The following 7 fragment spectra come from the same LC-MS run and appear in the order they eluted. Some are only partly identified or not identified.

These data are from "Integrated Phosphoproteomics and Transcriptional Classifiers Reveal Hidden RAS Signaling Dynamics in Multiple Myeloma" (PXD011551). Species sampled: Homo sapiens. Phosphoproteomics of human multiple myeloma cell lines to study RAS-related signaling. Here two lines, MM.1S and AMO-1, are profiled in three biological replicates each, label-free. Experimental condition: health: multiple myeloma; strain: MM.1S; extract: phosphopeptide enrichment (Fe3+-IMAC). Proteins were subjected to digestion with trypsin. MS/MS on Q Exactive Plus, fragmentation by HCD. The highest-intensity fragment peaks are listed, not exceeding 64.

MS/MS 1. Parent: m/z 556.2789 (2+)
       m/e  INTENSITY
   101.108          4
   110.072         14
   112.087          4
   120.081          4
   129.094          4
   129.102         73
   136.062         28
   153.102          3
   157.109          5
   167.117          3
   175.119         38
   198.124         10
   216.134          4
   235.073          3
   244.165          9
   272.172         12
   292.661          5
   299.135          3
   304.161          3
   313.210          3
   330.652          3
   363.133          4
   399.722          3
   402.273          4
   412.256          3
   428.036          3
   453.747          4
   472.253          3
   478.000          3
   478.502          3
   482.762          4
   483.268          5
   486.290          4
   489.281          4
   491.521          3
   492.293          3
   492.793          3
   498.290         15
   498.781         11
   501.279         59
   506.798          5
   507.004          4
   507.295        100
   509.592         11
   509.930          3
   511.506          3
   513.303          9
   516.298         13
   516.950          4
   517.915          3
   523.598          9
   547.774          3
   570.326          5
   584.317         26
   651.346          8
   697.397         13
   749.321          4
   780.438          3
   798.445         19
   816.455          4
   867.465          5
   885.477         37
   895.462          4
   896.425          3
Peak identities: 101.108: a1, 112.087: Imm-R-NH3, 157.109: y1-H2O, 175.119: y1, 198.124: b2-H2O, 216.134: b2, 292.661: y5-H3PO4^2, 399.722: y7-H3PO4^2, 412.256: b4-H2O, 483.268: y4-H2O, 501.279: y4, 507.295: precursor-H3PO4^2, 513.303: b5-H3PO4, 547.774: precursor-NH3^2, 584.317: y5-H3PO4, 697.397: y6-H3PO4, 798.445: y7-H3PO4, 885.477: y8-H3PO4, 896.425: y7
Top candidate: KSTLT[+79.9663]PTQR
Conf.: very high, 99%
Could also be: n/a
Molecular formula: C43H79N14O18P
Mass error: -0.2 ppm
Share of listed intensity explained: 52%
Bond coverage: 3 of 8
Measured neutral mass: 1110.543 Da

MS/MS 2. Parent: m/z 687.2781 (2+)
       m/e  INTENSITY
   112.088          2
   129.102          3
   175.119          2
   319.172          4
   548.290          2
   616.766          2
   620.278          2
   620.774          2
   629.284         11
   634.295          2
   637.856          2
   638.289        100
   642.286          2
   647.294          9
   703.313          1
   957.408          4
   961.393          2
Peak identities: 112.088: Imm-R-NH3, 175.119: y1, 319.172: y3, 634.295: y5, 638.289: precursor-H3PO4^2, 642.286: b6-H3PO4, 703.313: y6-H3PO4, 957.408: b8-H3PO4, 961.393: y8-H3PO4
Top candidate: ASREES[+79.9663]WESGR
Conf.: high, 95%
Could also be: AS[+79.9663]REESWESGR, very low, 5%
Localization is not certain.
Molecular formula: C52H81N18O24P
Mass error: +0.6 ppm
Share of listed intensity explained: 79%
Bond coverage: 3 of 10
Measured neutral mass: 1372.542 Da

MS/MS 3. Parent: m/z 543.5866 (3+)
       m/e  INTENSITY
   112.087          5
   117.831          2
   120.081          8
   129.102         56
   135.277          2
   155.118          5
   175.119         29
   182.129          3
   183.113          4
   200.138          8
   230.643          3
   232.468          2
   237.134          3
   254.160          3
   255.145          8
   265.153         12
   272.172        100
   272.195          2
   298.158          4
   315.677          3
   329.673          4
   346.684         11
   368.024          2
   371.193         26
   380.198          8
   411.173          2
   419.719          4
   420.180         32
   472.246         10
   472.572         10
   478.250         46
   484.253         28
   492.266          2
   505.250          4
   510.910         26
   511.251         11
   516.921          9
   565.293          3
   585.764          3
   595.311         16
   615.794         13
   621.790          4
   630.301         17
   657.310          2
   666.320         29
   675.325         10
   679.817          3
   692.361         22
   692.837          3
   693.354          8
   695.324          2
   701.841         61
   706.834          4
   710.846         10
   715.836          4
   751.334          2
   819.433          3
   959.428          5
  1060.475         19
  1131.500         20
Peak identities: 112.087: Imm-R-NH3, 120.081: Imm-F, 175.119: y1, 182.129: b2-H2O, 183.113: b2-NH3, 200.138: b2, 254.160: y2-H2O, 255.145: y2-NH3, 272.172: y2, 371.193: b4-NH3, 492.266: y8-H3PO4^2, 615.794: y10-H3PO4^2, 630.301: b11-H3PO4^2, 666.320: y11-H3PO4^2, 695.324: b6, 701.841: y12-H3PO4^2
Top candidate: KATSC[+57.0215]FPRPMT[+79.9663]PR
Conf.: very high, 99%
Could also be: n/a
Molecular formula: C66H110N21O21PS2
Mass error: +1.0 ppm
Share of listed intensity explained: 42%
Bond coverage: 4 of 12
Measured neutral mass: 1627.738 Da

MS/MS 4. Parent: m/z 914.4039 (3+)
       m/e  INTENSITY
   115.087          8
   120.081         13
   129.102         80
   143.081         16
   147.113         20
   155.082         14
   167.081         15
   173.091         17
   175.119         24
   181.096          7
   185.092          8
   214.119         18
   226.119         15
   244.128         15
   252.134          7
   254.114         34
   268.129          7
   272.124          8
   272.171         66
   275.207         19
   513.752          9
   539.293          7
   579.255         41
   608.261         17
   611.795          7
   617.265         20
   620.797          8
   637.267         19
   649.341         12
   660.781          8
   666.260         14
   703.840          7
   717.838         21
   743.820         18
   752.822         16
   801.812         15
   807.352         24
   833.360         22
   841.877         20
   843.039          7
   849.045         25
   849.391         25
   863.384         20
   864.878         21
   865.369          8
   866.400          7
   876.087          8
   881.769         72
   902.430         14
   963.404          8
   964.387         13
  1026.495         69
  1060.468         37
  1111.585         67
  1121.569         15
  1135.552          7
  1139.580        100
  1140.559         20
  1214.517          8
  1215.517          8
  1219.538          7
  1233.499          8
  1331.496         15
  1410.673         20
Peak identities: 155.082: b2-H2O, 173.091: b2, 175.119: y1, 226.119: b3-H2O, 244.128: b3, 254.114: int PSS-H2O, 272.124: int PSS, 272.171: y2, 513.752: b11^2, 539.293: y5-H3PO4, 617.265: y13-H3PO4^2, 637.267: y5, 660.781: y14-H3PO4^2, 666.260: y13^2, 752.822: y16-H3PO4^2, 801.812: y16^2, 833.360: y25^3, 964.387: y10-H3PO4, 1026.495: b11, 1111.585: a12, 1121.569: b12-H2O, 1139.580: b12, 1331.496: y13
Top candidate: ATASPRPSSGNIPSSPTASGGGS[+79.9663]PTS[+79.9663]PR
Conf.: low, 55%
Could also be: ATASPRPSSGNIPSSPTAS[+79.9663]GGGSPTS[+79.9663]PR, very low, 30%; other, very low, 15%
Localization is not certain.
Measured neutral mass: 2740.190 Da

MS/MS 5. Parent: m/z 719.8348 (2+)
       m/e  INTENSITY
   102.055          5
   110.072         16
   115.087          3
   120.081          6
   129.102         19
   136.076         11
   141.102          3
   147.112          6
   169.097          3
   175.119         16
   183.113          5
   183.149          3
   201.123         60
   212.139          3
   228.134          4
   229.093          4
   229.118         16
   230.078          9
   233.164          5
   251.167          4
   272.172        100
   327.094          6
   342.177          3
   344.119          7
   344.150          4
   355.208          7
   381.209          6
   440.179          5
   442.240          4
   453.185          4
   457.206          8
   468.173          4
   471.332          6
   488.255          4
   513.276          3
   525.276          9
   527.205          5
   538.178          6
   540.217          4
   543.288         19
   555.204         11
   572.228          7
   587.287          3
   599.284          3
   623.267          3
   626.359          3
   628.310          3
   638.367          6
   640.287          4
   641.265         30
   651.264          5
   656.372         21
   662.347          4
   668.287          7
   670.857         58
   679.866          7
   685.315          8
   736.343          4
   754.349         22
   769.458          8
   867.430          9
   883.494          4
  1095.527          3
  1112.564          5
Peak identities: 175.119: y1, 201.123: a2, 228.134: int NL, 229.093: int NN, 229.118: b2, 230.078: int DN, 272.172: y2, 342.177: int NNL, 344.119: int DNN, 355.208: y3-H3PO4, 440.179: b4-H2O, 442.240: y4-H3PO4, 453.185: y3, 457.206: int IDNN, 540.217: y4, 543.288: y5-H3PO4, 555.204: b5-NH3, 572.228: b5, 641.265: y5, 656.372: y6-H3PO4, 668.287: b6-NH3, 685.315: b6, 736.343: y6-H2O, 754.349: y6, 769.458: y7-H3PO4, 867.430: y7, 883.494: y8-H3PO4, 1095.527: y9, 1112.564: y10-H3PO4
Top candidate: DIDNNLITST[+79.9663]PR
Conf.: very high, 99%
Could also be: n/a
Molecular formula: C56H96N17O25P
Mass error: +3.4 ppm
Share of listed intensity explained: 63%
Bond coverage: 9 of 11
Measured neutral mass: 1437.655 Da

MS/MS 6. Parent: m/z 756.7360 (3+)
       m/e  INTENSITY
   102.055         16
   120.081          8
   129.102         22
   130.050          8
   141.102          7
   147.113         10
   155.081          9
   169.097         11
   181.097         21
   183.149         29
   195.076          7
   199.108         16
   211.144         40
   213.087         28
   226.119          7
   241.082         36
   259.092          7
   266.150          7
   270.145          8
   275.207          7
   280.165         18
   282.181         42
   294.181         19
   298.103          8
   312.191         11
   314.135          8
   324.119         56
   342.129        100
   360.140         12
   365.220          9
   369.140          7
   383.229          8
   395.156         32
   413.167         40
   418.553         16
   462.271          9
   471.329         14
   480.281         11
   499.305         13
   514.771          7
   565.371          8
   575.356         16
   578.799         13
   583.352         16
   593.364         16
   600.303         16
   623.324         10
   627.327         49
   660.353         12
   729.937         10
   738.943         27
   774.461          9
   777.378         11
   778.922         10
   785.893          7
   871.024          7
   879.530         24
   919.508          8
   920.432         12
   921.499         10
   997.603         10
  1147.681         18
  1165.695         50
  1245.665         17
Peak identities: 102.055: a1, 129.102: y1-H2O, 130.050: b1, 147.113: y1, 241.082: b2-H2O, 259.092: b2, 266.150: int PAP, 270.145: int TAP, 275.207: y2, 282.181: int APL, 342.129: b3-H2O, 360.140: b3, 383.229: int TAPL, 413.167: b4-H2O, 471.329: y4, 499.305: y9^2, 583.352: y11^2, 729.937: y14-H3PO4^2, 778.922: y14^2, 919.508: y17^2, 997.603: y9, 1147.681: y11-H2O, 1165.695: y11
Top candidate: [+42.0106]-SETAPLAPT[+79.9663]IPAPAEKTPVKK
Conf.: low, 60%
Could also be: [+42.0106]-SET[+79.9663]APLAPTIPAPAEKTPVKK, very low, 35%
Localization is not certain.
Measured neutral mass: 2267.186 Da

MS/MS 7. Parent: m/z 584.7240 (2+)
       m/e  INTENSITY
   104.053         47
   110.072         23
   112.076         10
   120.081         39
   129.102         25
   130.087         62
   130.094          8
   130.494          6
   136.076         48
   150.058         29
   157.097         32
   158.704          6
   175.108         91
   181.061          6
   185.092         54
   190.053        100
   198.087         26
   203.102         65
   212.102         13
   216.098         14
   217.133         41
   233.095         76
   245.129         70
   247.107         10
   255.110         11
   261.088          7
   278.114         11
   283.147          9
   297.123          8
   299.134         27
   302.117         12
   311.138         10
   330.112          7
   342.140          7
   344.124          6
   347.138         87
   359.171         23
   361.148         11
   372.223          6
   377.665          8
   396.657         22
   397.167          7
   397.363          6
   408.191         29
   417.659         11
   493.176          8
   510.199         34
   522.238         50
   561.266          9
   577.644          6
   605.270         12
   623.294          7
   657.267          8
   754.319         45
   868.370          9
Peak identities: 104.053: Imm-M, 120.081: Imm-F, 136.076: Imm-Y, 150.058: y1, 175.108: a2, 185.092: b2-H2O, 198.087: int TN-H2O, 203.102: b2, 212.102: int NP, 216.098: int TN, 217.133: int PF-CO, 233.095: y2-H3PO4, 245.129: int PF, 278.114: int YN, 299.134: b3-H2O, 311.138: int FY, 347.138: y3-H3PO4, 359.171: int NPF, 397.167: b4-NH3, 408.191: int PFY, 510.199: y4-H3PO4, 522.238: int NPFY, 561.266: b5, 657.267: y5-H3PO4, 754.319: y6-H3PO4, 868.370: y7-H3PO4
Top candidate: TTNPFYNT[+79.9663]M
Conf.: high, 95%
Could also be: n/a
Molecular formula: C48H70N11O19PS
Mass error: +2.3 ppm
Share of listed intensity explained: 68%
Bond coverage: 3 of 8
Measured neutral mass: 1167.433 Da